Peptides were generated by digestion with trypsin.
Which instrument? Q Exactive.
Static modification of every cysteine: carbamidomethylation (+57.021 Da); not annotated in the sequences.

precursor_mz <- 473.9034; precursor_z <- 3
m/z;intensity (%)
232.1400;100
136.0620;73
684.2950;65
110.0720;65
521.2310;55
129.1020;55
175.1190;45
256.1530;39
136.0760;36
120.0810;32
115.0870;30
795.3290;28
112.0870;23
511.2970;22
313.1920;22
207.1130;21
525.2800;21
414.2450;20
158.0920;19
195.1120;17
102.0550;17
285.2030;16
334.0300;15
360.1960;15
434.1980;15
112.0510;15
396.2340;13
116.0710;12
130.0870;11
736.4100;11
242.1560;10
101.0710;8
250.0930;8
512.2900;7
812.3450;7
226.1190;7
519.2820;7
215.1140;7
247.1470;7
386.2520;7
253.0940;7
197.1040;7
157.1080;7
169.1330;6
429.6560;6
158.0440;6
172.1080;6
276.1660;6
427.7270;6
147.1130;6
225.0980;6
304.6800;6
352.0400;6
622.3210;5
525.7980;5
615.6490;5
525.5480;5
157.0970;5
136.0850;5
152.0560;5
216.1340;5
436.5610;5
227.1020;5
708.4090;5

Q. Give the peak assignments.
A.
y2: 232.1400
y6: 684.2950
y5: 521.2310
y1: 175.1190
b4++: 256.1530
Imm-Y: 136.0760
y7-NH3: 795.3290
Imm-R-NH3: 112.0870
b4: 511.2970
b3: 414.2450
y1-NH3: 158.0920
PP internal: 195.1120
Imm-E: 102.0550
b2: 285.2030
b6-NH3++: 360.1960
y4: 434.1980
b3-H2O: 396.2340
b6: 736.4100
Imm-Q: 101.0710
y7: 812.3450
PQ internal: 226.1190
y2-NH3: 215.1140
b4-H2O++: 247.1470
a3: 386.2520
y1-H2O: 157.1080
b5++: 304.6800
EP internal: 227.1020

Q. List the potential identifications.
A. RKEPPQYSSDGR
Probability correct: 0.99

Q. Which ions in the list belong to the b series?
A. b2, b3, b4, b5 and b6.

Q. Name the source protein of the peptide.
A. Pro-apoptotic serine protease nma111 (nma111, Q7S9D2), residues 12 to 23.

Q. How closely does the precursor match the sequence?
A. Calculation gives m/z 473.9040, hence an error of -1.3 ppm.

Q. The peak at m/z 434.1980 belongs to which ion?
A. What appears at m/z 434.1980 is y4, namely the last 4 residues (SDGR), charge 1+.